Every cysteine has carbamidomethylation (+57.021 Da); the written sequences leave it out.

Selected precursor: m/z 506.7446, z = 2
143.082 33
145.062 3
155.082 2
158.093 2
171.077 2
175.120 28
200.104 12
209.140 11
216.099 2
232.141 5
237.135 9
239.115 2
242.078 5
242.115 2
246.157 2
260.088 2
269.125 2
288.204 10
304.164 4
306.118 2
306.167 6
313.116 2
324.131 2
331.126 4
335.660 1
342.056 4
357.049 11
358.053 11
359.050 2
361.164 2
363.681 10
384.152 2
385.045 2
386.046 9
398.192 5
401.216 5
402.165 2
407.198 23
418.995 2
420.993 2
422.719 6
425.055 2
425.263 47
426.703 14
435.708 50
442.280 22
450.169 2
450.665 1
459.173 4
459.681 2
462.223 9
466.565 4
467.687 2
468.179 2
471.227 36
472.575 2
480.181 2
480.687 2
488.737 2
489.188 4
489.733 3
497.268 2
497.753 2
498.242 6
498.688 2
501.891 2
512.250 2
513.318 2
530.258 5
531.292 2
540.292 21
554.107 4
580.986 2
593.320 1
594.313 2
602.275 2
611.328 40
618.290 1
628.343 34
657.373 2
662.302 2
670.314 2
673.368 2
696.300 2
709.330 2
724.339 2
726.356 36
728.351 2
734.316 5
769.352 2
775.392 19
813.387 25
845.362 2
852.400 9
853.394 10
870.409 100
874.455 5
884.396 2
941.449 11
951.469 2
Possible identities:
1. AAGSDADHLR: confident, 99%
Modifications: none
Formula: C40H65N15O16
Monoisotopic mass: 1011.4734 Da
Intensity explained: 66%
From protein: Pericentrin (PCNT, O95613)
Protein positions: 2960-2969
Protein's organism: Homo sapiens
Observed mass: 1011.475 Da
Stretches of unproven order: none
Explained peaks: y8 870.409, y8^2+ 435.708, y3 425.263, y5 611.328, y9^2+ 471.227, y6 726.356, b2 143.082, y1 175.120, y7 813.387, y7^2+ 407.198, y4 540.292, y8-H2O^2+ 426.703, b3 200.104, y9 941.449, y2 288.204, y6^2+ 363.681, y8-H2O 852.400, y9-H2O^2+ 462.223, y5^2+ 306.167, int(GSD-H2O) 242.078, y7-H2O^2+ 398.192, int(AGSD) 331.126, int(GS) 145.062, y6-NH3 709.330, int(GSD) 260.088, y1-NH3 158.093, b5-H2O 384.152, int(AGS) 216.099, int(ADH) 324.131, b5 402.165, b4-H2O 269.125, y5-H2O 593.320

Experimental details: The biological material was derived from Homo sapiens. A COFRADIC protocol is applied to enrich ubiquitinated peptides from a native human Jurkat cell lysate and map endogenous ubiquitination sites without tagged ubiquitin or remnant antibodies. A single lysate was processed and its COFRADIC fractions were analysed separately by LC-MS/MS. Conditions of this sample: run type: fraction series; strain: Jurkat; material: cell lysate; extract: ubiquitinated peptides (COFRADIC enrichment); method: Q Exactive. Enzyme used for proteolysis: trypsin. The spectra were recorded with HCD fragmentation.